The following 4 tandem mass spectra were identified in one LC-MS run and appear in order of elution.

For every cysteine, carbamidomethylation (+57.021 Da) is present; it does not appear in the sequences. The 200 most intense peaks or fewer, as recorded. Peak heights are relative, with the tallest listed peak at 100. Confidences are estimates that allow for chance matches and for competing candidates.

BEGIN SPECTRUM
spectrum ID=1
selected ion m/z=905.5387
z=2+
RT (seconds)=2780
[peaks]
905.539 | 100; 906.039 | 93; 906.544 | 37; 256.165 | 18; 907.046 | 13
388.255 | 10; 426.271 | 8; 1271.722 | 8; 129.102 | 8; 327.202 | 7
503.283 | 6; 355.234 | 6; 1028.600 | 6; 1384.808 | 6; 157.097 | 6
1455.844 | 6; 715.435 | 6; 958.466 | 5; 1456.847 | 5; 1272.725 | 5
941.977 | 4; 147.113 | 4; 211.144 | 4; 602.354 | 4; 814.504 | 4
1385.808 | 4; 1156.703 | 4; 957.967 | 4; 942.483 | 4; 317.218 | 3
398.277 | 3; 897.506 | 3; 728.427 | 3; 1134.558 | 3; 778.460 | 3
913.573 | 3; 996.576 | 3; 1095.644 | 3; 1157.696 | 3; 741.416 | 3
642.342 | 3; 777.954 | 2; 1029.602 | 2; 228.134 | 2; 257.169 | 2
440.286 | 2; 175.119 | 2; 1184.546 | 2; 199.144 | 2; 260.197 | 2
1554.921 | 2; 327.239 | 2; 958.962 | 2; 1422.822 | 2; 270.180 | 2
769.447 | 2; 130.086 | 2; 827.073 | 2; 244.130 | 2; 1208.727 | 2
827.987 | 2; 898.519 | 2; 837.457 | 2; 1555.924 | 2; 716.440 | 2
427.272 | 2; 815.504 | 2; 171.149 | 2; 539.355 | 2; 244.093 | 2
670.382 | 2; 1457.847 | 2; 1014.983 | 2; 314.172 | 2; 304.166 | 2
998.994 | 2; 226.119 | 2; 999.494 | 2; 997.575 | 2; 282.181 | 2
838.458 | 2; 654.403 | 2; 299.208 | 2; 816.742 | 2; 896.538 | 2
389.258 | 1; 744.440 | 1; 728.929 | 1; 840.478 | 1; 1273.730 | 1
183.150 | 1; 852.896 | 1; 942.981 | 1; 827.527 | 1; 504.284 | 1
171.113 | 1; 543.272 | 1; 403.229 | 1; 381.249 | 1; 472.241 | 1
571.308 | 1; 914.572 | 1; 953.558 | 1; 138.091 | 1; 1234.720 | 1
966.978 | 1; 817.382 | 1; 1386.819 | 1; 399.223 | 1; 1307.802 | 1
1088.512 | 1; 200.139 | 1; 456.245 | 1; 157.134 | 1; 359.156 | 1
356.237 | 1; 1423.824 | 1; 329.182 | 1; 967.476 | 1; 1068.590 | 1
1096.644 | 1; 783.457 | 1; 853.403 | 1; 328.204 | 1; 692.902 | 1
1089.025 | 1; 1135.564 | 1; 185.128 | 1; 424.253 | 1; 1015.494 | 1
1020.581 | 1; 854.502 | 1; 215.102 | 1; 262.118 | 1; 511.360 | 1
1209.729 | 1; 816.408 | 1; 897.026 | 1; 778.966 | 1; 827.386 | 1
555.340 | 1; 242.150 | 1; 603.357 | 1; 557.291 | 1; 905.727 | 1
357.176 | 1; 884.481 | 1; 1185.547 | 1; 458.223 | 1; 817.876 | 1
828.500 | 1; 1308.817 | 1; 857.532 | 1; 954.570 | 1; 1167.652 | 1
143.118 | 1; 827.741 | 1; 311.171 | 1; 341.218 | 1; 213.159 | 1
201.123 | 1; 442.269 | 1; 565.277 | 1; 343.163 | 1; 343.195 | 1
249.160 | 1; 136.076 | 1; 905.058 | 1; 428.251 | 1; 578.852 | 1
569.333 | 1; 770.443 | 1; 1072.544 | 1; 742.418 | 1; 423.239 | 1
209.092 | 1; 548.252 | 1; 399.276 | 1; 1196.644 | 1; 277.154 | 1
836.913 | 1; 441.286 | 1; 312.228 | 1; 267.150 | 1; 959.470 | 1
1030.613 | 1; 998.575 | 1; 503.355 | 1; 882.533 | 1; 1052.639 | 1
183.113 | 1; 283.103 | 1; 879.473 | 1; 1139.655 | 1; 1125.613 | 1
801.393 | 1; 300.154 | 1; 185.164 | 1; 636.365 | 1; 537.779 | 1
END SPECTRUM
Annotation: 129.10 (a2) | 130.09 (y1-NH3) | 143.12 (int(VA-CO)) | 147.11 (y1) | 157.10 (b2) | 157.13 (int(AI-CO)) | 171.11 (int(VA)) | 171.15 (int(VV-CO)) | 185.13 (int(AI)) | 185.16 (int(VL-CO)) | 199.14 (int(VV)) | 213.16 (int(VL)) | 215.10 (int(DV)) | 242.15 (int(AGL)) | 244.09 (int(DAG)) | 244.13 (int(DK)) | 256.17 (b3) | 257.17 (b3 isotope) | 260.20 (y2) | 270.18 (int(VVA)) | 299.21 (y3-H2O) | 300.15 (int(AID)) | 312.23 (int(VVL)) | 314.17 (int(DVV)) | 317.22 (y3) | 327.24 (a4) | 343.16 (int(VDAG)) | 343.20 (int(KDV)) | 355.23 (b4) | 356.24 (b4 isotope) | 357.18 (int(DAGL)) | 359.16 (int(DKD)) | 388.26 (y4) | 389.26 (y4 isotope) | 398.28 (a5) | 399.22 (int(VAID)) | 399.28 (a5 isotope) | 426.27 (b5) | 427.27 (b5 isotope) | 428.25 (int(AIDK)) | 442.27 (int(KDVV)) | 458.22 (int(DKDV)) | 472.24 (int(IDKD)) | 503.28 (y5) | 504.28 (y5 isotope) | 511.36 (a6) | 539.36 (b6) | 578.85 (y11 2+) | 602.35 (y6) | 603.36 (y6 isotope) | 636.37 (y12 2+) | 654.40 (b13 2+) | 692.90 (y13 2+) | 715.44 (y7) | 716.44 (y7 isotope) | 728.43 (y14 2+) | 728.93 (y14 2+ isotope) | 769.45 (y15-NH3 2+) | 777.95 (y15 2+) | 778.46 (y15 2+ isotope) | 778.97 (y15 2+ 2nd isotope) | 814.50 (y8) | 815.50 (y8 isotope) | 896.54 (parent-H2O 2+) | 897.03 (parent-NH3 2+) | 897.51 (b9) | 905.54 (parent 2+) | 906.04 (parent 2+ isotope) | 906.54 (parent 2+ 2nd isotope) | 907.05 (parent 2+ 3rd isotope) | 913.57 (y9) | 914.57 (y9 isotope) | 996.58 (b10) | 997.58 (b10 isotope) | 998.58 (b10 2nd isotope) | 1028.60 (y10) | 1029.60 (y10 isotope) | 1030.61 (y10 2nd isotope) | 1095.64 (b11) | 1096.64 (b11 isotope) | 1156.70 (y11) | 1208.73 (b12) | 1209.73 (b12 isotope) | 1271.72 (y12) | 1272.73 (y12 isotope) | 1273.73 (y12 2nd isotope) | 1307.80 (b13) | 1384.81 (y13) | 1385.81 (y13 isotope) | 1386.82 (y13 2nd isotope) | 1422.82 (b14) | 1423.82 (b14 isotope) | 1455.84 (y14) | 1456.85 (y14 isotope) | 1457.85 (y14 2nd isotope) | 1554.92 (y15) | 1555.92 (y15 isotope)
Match: GVVVAIDKDVVLVDAGLK, probability 99%
Modified residues: none
Molecular formula: C82H144N20O25

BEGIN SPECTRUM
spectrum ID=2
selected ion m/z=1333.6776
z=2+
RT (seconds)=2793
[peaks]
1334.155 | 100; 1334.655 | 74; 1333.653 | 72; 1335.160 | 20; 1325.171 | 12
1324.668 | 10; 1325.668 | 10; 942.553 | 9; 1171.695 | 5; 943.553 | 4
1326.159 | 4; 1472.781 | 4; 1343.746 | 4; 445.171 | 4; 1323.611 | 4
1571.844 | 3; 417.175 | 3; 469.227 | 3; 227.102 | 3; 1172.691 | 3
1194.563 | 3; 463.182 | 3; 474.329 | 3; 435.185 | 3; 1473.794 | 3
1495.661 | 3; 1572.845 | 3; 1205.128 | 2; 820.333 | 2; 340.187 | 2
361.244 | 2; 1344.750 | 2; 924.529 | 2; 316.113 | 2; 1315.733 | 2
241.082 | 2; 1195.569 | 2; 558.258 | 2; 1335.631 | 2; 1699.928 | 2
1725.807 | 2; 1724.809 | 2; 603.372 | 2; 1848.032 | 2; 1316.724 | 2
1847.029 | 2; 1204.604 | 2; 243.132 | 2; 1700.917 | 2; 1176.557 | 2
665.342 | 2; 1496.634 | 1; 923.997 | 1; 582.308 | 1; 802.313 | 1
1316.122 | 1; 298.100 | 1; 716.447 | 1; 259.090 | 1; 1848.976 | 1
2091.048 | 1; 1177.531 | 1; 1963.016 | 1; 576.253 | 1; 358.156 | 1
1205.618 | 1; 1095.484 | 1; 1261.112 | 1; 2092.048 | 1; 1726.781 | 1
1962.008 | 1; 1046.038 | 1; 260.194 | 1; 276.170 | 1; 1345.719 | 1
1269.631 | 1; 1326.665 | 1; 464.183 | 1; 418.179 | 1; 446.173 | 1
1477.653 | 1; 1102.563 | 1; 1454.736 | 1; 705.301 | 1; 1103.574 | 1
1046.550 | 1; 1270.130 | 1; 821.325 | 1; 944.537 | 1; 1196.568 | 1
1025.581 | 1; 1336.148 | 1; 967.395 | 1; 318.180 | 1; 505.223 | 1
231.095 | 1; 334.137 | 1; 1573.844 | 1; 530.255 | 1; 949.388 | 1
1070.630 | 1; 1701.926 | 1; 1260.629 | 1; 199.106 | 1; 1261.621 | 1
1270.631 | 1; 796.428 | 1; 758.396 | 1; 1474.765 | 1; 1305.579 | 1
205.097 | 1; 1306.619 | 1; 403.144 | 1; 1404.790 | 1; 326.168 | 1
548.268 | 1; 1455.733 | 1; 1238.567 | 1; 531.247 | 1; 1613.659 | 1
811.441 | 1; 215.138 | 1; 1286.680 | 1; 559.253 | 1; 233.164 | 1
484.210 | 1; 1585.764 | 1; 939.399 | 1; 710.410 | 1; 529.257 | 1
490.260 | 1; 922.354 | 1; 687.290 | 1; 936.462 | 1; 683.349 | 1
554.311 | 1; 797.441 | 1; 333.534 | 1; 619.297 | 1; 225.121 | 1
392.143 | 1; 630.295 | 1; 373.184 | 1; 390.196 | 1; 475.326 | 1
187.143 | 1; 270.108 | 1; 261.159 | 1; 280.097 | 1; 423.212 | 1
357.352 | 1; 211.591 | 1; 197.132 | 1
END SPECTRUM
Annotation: 187.14 (int(LT-CO)) | 199.11 (int(PE-CO)) | 205.10 (int(GF)) | 215.14 (int(LT)) | 225.12 (int(IE-H2O)) | 227.10 (int(PE)) | 231.10 (a2) | 233.16 (int(FI-CO)) | 241.08 (b2-H2O) | 243.13 (int(IE)) | 259.09 (b2) | 260.19 (y2) | 261.16 (int(FI)) | 276.17 (int(FK)) | 298.10 (b3-H2O) | 316.11 (b3) | 318.18 (int(GFI)) | 334.14 (int(EGF)) | 340.19 (int(PEL)) | 358.16 (int(IED)) | 361.24 (y3) | 392.14 (int(EDF)) | 403.14 (int(EGDT)) | 435.19 (a4) | 445.17 (b4-H2O) | 446.17 (b4-H2O isotope) | 463.18 (b4) | 464.18 (b4 isotope) | 469.23 (int(PELE)) | 474.33 (y4) | 505.22 (int(FIED)) | 548.27 (a5) | 558.26 (b5-H2O) | 576.25 (b5) | 582.31 (int(PELEL)) | 603.37 (y5) | 687.29 (b6-H2O) | 705.30 (b6) | 716.45 (y6) | 802.31 (b7-H2O) | 820.33 (b7) | 924.00 (y16 2+) | 924.53 (y8-H2O) | 942.55 (y8) | 943.55 (y8 isotope) | 949.39 (b8-H2O) | 967.40 (b8) | 1046.04 (y18 2+) | 1070.63 (y9) | 1095.48 (b9) | 1102.56 (y19 2+) | 1171.70 (y10) | 1172.69 (y10 isotope) | 1176.56 (b10-H2O) | 1177.53 (b10-NH3) | 1194.56 (b10) | 1195.57 (b10 isotope) | 1196.57 (b10 2nd isotope) | 1260.63 (b22 2+) | 1305.58 (b11-H2O) | 1323.61 (b11) | 1324.67 (parent-H2O 2+) | 1325.17 (parent-H2O 2+ isotope) | 1325.67 (parent-H2O 2+ 2nd isotope) | 1326.16 (parent-H2O 2+ 3rd isotope) | 1343.75 (y12) | 1344.75 (y12 isotope) | 1472.78 (y13) | 1473.79 (y13 isotope) | 1477.65 (b13-H2O) | 1495.66 (b13) | 1571.84 (y14) | 1572.85 (y14 isotope) | 1573.84 (y14 2nd isotope) | 1699.93 (y15) | 1724.81 (b15) | 1725.81 (b15 isotope) | 1847.03 (y16) | 1848.03 (y16 isotope) | 1962.01 (y17) | 1963.02 (y17 isotope) | 2091.05 (y18) | 2092.05 (y18 isotope)
Match: EEGFIEDFKVEGDTKPELELTLK, probability 99%
Modified residues: none
Molecular formula: C120H188N26O42

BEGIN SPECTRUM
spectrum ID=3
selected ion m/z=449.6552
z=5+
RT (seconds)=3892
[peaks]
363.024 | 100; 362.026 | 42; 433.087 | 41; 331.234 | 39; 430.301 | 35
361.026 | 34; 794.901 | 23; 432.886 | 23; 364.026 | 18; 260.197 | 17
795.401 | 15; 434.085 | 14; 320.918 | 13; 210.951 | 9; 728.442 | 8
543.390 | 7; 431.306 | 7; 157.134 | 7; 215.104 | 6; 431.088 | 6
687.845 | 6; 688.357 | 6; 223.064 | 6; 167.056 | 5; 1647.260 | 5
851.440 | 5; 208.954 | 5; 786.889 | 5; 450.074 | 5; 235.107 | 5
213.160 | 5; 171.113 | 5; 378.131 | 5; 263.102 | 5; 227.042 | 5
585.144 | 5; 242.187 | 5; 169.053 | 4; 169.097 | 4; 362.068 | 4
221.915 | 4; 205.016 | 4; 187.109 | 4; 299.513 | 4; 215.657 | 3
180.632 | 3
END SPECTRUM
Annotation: 187.11 (a2) | 215.10 (b2) | 215.66 (y4 2+) | 242.19 (y2-H2O) | 260.20 (y2) | 331.23 (y3) | 378.13 (int(DFD)) | 430.30 (y4) | 431.31 (y4 isotope) | 543.39 (y5) | 794.90 (b14 2+) | 795.40 (b14 2+ isotope) | 851.44 (b15 2+)
Match: VDFDADKLKENLEALLVALK, probability 90%
Modified residues: none
Molecular formula: C102H170N24O32

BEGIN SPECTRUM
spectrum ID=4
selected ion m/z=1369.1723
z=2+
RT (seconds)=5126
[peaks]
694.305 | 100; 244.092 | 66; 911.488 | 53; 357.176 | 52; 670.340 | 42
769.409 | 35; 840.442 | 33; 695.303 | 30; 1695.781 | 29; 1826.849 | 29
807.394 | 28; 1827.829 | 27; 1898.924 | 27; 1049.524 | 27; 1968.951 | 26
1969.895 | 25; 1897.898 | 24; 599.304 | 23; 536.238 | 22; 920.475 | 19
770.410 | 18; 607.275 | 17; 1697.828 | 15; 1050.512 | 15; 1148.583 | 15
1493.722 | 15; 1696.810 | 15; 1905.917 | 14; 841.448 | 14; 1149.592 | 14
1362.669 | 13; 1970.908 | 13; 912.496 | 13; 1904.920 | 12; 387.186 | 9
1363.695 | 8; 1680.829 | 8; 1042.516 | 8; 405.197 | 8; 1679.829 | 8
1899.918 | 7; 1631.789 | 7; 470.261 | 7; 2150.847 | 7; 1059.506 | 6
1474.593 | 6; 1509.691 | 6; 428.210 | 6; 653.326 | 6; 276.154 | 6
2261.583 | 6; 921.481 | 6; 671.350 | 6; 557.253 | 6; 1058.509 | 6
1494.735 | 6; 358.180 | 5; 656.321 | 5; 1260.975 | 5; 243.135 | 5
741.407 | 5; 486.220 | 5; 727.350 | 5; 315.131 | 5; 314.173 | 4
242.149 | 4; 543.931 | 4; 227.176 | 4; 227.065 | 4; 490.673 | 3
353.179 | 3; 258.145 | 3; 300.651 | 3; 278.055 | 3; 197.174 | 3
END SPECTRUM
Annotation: 227.07 (b2-NH3) | 227.18 (int(II)) | 242.15 (int(QI)) | 243.14 (int(IE)) | 244.09 (b2) | 258.15 (y2-H2O) | 276.15 (y2) | 314.17 (int(IEA)) | 357.18 (b3) | 358.18 (b3 isotope) | 387.19 (y3-H2O) | 405.20 (y3) | 470.26 (b4) | 536.24 (y4) | 599.30 (b5) | 607.28 (y5) | 670.34 (b6) | 671.35 (b6 isotope) | 694.31 (y6) | 695.30 (y6 isotope) | 769.41 (b7) | 770.41 (b7 isotope) | 807.39 (y7) | 840.44 (b8) | 841.45 (b8 isotope) | 911.49 (b9) | 912.50 (b9 isotope) | 920.48 (y8) | 921.48 (y8 isotope) | 1049.52 (y9) | 1058.51 (b10) | 1059.51 (b10 isotope) | 1148.58 (y10) | 1149.59 (y10 isotope) | 1362.67 (y12) | 1493.72 (y13) | 1494.74 (y13 isotope) | 1679.83 (y15) | 1680.83 (y15 isotope) | 1826.85 (y16) | 1897.90 (y17) | 1968.95 (y18)
Match: DQIIEAVAAM(+15.99)SVMDVVELISAMEEK, probability 98%
Modified residues: oxidation on M10
Molecular formula: C116H197N27O42S3

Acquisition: Conditions of this sample: method: data-dependent acquisition. Protease used: trypsin. Fragmentation was carried out by HCD.